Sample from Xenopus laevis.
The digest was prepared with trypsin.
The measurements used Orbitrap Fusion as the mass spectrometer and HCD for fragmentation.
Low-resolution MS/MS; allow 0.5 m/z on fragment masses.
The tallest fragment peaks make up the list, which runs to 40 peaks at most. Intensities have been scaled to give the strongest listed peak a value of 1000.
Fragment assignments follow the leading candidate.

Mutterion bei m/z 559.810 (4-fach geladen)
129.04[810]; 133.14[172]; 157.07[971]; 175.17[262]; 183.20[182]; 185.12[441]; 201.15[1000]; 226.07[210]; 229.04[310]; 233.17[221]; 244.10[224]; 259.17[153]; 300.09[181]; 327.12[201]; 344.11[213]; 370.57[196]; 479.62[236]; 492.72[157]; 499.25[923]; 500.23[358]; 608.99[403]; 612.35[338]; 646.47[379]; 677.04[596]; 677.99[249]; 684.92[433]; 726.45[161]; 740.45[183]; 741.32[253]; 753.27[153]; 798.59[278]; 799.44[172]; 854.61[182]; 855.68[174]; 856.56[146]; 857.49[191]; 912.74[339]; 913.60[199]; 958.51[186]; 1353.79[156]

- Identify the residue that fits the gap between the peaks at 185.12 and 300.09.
  They sit 114.97 apart, and that matches aspartate (D) (residue mass 115.03).

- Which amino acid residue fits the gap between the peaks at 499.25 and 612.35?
  Between the peaks lies a gap of 113.10, matching leucine or isoleucine (L/I), for which the residue mass is 113.08.

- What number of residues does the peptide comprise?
  Length: 20 residues.

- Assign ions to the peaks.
  157.07: a2 or y1-H2O, 175.17: y1, 185.12: b2, 300.09: b3, 499.25: y4, 500.23: y4 M+1, 608.99: y16(3+), 612.35: y5, 646.47: y17(3+), 677.04: y12(2+), 684.92: y18(3+), 740.45: y6, 741.32: y13(2+), 798.59: y14(2+), 912.74: y16(2+), 958.51: b18-H2O(2+)

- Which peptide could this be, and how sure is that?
  ALDIDLDKPLADTDKLPVQR
Chance of being right: 0.99

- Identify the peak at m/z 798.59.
  You are looking at y14(2+) at m/z 798.59, which corresponds to the last 14 residues (DKPLADTDKLPVQR), charge 2+.